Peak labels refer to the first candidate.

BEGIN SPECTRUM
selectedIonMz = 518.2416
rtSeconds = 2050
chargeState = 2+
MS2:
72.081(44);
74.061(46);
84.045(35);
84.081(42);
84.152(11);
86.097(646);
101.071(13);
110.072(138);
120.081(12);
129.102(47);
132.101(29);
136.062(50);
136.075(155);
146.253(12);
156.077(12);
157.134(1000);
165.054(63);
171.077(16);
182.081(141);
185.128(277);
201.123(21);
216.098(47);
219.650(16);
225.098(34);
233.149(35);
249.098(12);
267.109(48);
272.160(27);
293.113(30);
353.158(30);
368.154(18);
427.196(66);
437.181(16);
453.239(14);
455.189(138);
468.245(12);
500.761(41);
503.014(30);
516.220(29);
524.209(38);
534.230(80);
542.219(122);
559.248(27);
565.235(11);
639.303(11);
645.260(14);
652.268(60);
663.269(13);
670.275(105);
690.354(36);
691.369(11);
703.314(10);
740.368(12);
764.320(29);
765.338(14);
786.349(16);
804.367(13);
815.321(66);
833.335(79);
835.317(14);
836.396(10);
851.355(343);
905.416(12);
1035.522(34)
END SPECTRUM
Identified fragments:
157.13	a2
86.10	L/I immonium
851.36	y7
185.13	b2
136.08	Y immonium
182.08	y1
110.07	H immonium
455.19	STEH internal
534.23	y4
833.34	y7-H2O
267.11	EH internal
216.10	SQ internal
74.06	T immonium
84.05	E-H2O immonium
225.10	HS internal
353.16	HSQ internal
293.11	y2-NH3
764.32	y6
516.22	y4-H2O
272.16	b3
201.12	LS internal
368.15	TEH internal
645.26	y5-H2O
101.07	Q immonium
663.27	y5
249.10	EH-H2O internal
639.30	b6
836.40	b8-H2O
Peptide call: ALSTEHSQY (99%)
Modifications: none; Elemental formula: C44H66N12O17; Theoretical neutral mass: 1034.4669 Da; Matched intensity: 75%; Bonds covered: 6 of 8; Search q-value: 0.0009; From protein: Tetratricopeptide repeat protein 8 (TTC8, Q8TAM2); Location: 240-248; Species: Homo sapiens

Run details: Organism: Homo sapiens. Protease treatment was omitted before the peptides were measured. Tandem mass spectra were obtained on orbitrap.